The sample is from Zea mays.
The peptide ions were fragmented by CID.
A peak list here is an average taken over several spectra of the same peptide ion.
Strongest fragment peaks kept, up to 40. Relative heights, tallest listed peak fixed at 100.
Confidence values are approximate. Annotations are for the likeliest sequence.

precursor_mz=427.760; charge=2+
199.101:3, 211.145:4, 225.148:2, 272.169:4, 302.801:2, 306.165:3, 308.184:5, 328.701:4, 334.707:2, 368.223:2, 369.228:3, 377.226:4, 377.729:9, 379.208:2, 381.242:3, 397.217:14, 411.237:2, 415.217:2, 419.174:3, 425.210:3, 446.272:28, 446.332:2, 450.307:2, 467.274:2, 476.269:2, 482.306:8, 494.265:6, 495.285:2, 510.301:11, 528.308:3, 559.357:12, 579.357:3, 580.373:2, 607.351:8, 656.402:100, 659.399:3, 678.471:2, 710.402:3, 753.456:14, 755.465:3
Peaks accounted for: 446.272: y3 +WLK; 559.357: y4 +I; 656.402: y5 +P; 328.701: y5^2; 753.456: y6 +P; 377.226: y6^2; 199.101: b2 +TP; 397.217: internal PIW; 494.265: internal PPIW; 510.301: internal PIWL; 607.351: internal PPIWL
ID: TPPIWLK
ID confidence: probable
Next best: none close
Calculated mass: 853.5062 Da | Intensity explained: 70% | Bond coverage: 4 of 6 | Stretches of unproven order: W5-K7